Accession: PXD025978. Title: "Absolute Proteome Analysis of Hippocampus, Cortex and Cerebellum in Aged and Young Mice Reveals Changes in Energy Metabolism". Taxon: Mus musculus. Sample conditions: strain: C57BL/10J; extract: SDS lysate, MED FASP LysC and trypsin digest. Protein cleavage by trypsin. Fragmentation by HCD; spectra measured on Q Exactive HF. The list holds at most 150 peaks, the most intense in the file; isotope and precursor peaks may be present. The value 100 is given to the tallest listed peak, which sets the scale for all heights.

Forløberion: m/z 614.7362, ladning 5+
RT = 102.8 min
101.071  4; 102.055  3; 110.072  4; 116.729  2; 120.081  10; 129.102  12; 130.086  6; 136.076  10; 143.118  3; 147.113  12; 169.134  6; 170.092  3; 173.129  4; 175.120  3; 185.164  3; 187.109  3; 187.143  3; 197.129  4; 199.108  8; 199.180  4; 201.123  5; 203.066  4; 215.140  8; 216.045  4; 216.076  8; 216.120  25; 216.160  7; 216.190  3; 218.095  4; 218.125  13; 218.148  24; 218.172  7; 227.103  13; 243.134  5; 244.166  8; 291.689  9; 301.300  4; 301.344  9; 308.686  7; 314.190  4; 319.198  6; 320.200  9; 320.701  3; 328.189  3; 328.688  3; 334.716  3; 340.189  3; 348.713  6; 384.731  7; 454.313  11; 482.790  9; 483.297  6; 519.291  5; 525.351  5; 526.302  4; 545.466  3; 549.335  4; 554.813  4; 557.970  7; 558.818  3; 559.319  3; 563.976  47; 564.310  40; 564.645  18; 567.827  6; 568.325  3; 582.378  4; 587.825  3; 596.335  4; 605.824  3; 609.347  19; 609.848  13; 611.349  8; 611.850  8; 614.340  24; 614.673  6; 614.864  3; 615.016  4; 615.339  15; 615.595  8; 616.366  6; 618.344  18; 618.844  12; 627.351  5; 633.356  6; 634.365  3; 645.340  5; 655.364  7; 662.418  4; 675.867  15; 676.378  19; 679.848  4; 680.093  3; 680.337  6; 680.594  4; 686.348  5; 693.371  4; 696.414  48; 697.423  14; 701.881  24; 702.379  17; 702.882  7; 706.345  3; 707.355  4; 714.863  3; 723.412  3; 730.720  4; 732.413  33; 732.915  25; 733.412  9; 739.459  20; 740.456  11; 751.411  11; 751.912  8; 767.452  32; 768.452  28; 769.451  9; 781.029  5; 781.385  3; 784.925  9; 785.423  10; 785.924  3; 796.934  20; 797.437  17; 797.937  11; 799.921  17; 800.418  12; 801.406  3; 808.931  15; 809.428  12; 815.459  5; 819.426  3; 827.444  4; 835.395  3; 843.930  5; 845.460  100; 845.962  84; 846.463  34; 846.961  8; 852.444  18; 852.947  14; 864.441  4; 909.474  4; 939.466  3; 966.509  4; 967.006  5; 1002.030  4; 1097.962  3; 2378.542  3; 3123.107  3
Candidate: FRTLHLPVSTTLSDVLDRVSDTPSITAK
How sure: very high
PTMs: none; Chemical formula: C135H225N37O44; Precursor error: -2.0 ppm; Explained intensity: 24%; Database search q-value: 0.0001; Neutral mass: 3068.645 Da; Stretches of unproven order: F1-H5, P7-V8, R18-T22, P23-I25
Annotated peaks: H immonium = 110.07, F immonium = 120.08, y1-18 = 129.10, y1-17 = 130.09, y1 = 147.11, y2-17 = 201.12, y2 = 218.15, y6^2 = 308.69, y3 = 319.20, b5^2 = 328.19, b5^2 isotope = 328.69, b6^2 = 384.73, b8^2 = 482.79, b8^2 isotope = 483.30, b9^2 = 526.30, b10-18^2 = 567.83, b10-18^2 isotope = 568.33, y11^2 = 587.83, y6 = 616.37, b11-18^2 = 618.34, b11-18^2 isotope = 618.84, b11^2 = 627.35, y12^2 = 645.34, b5 = 655.36, y13-17^2 = 693.37, y13^2 = 701.88, y13^2 isotope = 702.38, y13^2 2nd isotope = 702.88, y14^2 = 751.41, y14^2 isotope = 751.91, b14^2 = 784.93, b14^2 isotope = 785.42, b14^2 2nd isotope = 785.92, y15-18^2 = 799.92, y15-18^2 isotope = 800.42, y15^2 = 808.93, y15^2 isotope = 809.43, y16-17^2 = 843.93, y16^2 = 852.44, y16^2 isotope = 852.95